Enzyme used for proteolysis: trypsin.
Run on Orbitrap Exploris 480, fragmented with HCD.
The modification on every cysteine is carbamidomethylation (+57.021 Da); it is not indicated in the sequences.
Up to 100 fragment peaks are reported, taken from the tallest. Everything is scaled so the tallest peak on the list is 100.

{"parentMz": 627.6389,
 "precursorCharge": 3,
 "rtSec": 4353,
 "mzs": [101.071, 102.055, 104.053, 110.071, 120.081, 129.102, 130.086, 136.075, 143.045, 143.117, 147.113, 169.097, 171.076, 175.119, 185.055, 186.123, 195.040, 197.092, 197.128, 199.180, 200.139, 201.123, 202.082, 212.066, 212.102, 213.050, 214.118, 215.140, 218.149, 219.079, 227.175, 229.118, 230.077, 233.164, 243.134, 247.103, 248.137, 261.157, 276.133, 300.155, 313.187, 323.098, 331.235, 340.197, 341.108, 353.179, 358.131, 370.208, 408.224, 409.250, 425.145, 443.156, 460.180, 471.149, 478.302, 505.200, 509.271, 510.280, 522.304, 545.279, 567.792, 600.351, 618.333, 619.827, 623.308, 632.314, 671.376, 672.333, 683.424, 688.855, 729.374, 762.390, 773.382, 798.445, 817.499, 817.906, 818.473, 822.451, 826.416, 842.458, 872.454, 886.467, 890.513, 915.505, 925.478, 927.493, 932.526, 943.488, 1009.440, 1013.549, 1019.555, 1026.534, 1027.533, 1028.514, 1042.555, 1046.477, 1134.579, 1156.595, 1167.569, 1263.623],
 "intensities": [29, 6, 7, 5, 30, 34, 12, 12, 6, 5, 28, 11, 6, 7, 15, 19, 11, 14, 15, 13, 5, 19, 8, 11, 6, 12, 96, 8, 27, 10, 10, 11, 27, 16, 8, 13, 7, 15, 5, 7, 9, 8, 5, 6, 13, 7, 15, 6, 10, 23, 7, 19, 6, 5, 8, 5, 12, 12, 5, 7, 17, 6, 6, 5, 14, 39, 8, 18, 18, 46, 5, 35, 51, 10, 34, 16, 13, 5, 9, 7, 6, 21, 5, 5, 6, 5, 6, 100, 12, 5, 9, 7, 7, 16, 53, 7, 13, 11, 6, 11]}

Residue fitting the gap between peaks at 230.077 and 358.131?
They sit 128.054 apart, and that matches glutamine (Q) (residue mass 128.059).

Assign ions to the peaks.
147.11 y1; 218.15 y2; 331.24 y3; 478.30 y4; 817.50 y7; 409.25 y7 2+; 932.53 y8; 1019.56 y9; 510.28 y9 2+; 1134.58 y10; 567.79 y10 2+; 1263.62 y11; 632.31 y11 2+; 688.86 y12 2+; 762.39 y13 2+; 826.42 y14 2+; 230.08 b2; 358.13 b3; 505.20 b4; 129.10 y1-H2O; 130.09 y1-NH3; 200.14 y2-H2O; 201.12 y2-NH3; 623.31 y11-H2O 2+; 817.91 y14-NH3 2+; 212.07 b2-H2O; 213.05 b2-NH3; 341.11 b3-NH3; 202.08 a2; 340.20 internal PNK; 600.35 internal PNKFI; 101.07 Imm-Q; 102.06 Imm-E; 120.08 Imm-F

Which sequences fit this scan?
  DNQFLEDSDPNKFIAK - 99%
Probable second peptide in the scan: VNVGLTYTFGGK/2 at m/z 628.33, with 214.12 b2; 261.16 y3; 313.19 b3; 370.21 b4; 408.22 y4; 509.27 y5; 672.33 y6; 773.38 y7; 886.47 y8; 943.49 y9; 1042.56 y10; 1156.60 y11